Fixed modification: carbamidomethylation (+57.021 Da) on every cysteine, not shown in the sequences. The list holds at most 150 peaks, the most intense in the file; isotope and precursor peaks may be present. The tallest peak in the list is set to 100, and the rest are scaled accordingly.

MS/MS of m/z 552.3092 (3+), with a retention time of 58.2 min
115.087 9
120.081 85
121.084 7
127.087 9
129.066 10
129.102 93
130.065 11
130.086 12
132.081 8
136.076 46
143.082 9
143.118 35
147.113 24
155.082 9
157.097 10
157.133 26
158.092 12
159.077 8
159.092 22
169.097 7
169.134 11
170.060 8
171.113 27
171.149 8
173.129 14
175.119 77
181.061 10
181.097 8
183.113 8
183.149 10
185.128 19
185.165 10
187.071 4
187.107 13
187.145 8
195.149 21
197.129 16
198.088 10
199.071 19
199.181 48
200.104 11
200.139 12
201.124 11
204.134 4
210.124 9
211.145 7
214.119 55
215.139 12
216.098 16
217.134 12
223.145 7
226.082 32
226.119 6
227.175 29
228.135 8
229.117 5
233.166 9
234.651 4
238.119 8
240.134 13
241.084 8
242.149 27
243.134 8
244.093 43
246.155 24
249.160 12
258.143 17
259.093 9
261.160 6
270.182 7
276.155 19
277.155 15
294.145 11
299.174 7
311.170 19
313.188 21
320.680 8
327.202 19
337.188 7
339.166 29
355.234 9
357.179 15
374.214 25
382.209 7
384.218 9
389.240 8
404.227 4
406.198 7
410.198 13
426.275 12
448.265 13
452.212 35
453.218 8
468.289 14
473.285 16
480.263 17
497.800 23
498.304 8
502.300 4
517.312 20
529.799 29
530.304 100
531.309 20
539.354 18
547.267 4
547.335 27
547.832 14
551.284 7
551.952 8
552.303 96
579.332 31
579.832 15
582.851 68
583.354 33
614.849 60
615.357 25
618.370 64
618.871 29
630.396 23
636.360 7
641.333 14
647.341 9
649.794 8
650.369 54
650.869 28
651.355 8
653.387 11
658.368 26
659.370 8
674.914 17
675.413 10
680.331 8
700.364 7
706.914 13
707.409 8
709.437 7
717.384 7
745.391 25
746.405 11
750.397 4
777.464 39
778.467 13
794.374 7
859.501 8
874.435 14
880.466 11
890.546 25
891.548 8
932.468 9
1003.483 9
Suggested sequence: LILQALEESQGVQAR 0.99
Modifications: none | Elemental formula: C71H123N21O24 | Calculated monoisotopic mass: 1653.9050 Da | Precursor mass error: +0.5 ppm | Backbone bonds with an ion: 11 of 14 | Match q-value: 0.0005
Annotation: 175.119 y1 +R, 246.155 y2 +A, 374.214 y3 +Q, 473.285 y4 +V, 530.304 y5 +G, 658.368 y6 +Q, 745.391 y7 +S, 874.435 y8 +E, 1003.483 y9 +E, 227.175 b2 +LI, 539.354 b5 +LQA, 158.092 y1-NH3, 641.333 y6-NH3, 199.181 a2, 531.309 y5 isotope, 659.370 y6 isotope

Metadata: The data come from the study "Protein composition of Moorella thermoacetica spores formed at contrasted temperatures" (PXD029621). Species: Moorella thermoacetica ATCC 39073. Conditions of this sample: strain: ATCC 39073; material: spores; treatment: sporulation at 55 °C; medium: meat liver agar; extract: total spore protein extract. Digest: trypsin. The instrument was Exactive Plus, and the fragmentation method was HCD.